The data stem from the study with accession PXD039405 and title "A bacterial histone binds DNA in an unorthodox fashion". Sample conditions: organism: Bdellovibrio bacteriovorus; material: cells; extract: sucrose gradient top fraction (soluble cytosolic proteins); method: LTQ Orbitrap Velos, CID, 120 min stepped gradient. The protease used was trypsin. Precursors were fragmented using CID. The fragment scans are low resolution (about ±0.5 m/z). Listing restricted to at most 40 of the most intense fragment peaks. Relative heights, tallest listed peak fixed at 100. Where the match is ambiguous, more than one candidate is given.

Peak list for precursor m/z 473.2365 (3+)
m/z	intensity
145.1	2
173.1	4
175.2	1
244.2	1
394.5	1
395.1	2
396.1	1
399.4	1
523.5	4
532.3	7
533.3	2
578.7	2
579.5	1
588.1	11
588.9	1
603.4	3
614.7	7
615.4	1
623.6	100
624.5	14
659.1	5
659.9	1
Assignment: TAAEK[Carbamidomethyl]EQASAQAR - very weak
Labelled peaks: a2 (145.1), b2 (173.1), b3 (244.2), y9²⁺ (523.5), y5 (532.3), y5 M+1 (533.3), y10²⁺ (588.1), y6 (603.4), y11²⁺ (623.6), y12²⁺ (659.1)